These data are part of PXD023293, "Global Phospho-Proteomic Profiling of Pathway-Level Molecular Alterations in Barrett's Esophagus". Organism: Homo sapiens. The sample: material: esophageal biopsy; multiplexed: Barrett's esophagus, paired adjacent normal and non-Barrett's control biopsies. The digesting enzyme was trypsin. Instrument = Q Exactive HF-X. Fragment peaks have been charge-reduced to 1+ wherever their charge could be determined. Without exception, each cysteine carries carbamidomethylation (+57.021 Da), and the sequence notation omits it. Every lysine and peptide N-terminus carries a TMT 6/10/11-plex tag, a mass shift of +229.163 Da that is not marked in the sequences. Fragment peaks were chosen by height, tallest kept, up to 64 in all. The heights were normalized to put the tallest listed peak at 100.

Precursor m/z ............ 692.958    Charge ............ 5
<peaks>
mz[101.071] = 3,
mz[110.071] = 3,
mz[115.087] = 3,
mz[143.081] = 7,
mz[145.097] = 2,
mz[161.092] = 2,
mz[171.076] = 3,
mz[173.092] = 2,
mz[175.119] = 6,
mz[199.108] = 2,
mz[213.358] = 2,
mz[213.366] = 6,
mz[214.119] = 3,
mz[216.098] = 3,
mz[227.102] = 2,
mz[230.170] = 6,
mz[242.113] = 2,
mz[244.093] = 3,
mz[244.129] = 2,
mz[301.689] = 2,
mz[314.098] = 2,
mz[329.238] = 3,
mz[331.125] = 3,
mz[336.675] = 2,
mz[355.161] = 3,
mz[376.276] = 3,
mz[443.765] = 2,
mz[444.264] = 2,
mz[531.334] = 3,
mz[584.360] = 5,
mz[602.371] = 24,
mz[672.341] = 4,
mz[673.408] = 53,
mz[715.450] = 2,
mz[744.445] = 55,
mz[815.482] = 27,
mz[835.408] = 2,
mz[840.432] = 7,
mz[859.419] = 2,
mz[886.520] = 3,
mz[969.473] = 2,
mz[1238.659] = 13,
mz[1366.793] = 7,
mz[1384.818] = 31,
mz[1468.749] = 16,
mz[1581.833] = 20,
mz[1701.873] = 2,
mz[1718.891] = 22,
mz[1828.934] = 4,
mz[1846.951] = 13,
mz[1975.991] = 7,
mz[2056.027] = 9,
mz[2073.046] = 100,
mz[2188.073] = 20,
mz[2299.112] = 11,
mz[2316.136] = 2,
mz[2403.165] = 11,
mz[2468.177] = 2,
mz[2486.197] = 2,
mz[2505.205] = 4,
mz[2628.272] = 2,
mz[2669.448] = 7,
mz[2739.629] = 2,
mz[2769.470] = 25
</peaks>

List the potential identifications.
VTTAAAAAATSQDPEQHLTELREPAPGTNQR - 99%

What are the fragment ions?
[(175.12, "y1"), (672.34, "y6"), (336.68, "y6 2+"), (840.43, "y8"), (969.47, "y9"), (1238.66, "y11"), (1468.75, "y13"), (1581.83, "y14"), (1718.89, "y15"), (1846.95, "y16"), (1975.99, "y17"), (2073.05, "y18"), (2188.07, "y19"), (2316.14, "y20"), (2403.17, "y21"), (835.41, "y22 3+"), (329.24, "b1"), (531.33, "b3"), (602.37, "b4"), (673.41, "b5"), (744.45, "b6"), (815.48, "b7"), (886.52, "b8"), (1701.87, "y15-NH3"), (1828.93, "y16-H2O"), (2056.03, "y18-NH3"), (2299.11, "y20-NH3"), (2486.20, "y22-H2O"), (2628.27, "y24-H2O"), (584.36, "b4-H2O"), (115.09, "int AA-CO"), (143.08, "int AA"), (145.10, "int TA-CO"), (173.09, "int TA"), (199.11, "int PE-CO"), (214.12, "int AAA"), (216.10, "int SQ"), (227.10, "int PE"), (244.09, "int QD"), (244.13, "int TAA"), (331.13, "int SQD"), (355.16, "int PEQ"), (101.07, "imm Q"), (110.07, "imm H"), (230.17, "cleaved tag")]

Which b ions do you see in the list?
b1, b3, b4, b5, b6, b7 and b8.

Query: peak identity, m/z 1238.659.
Ion y11 is the peak at m/z 1238.659: the last 11 residues (LREPAPGTNQR), charge 1+.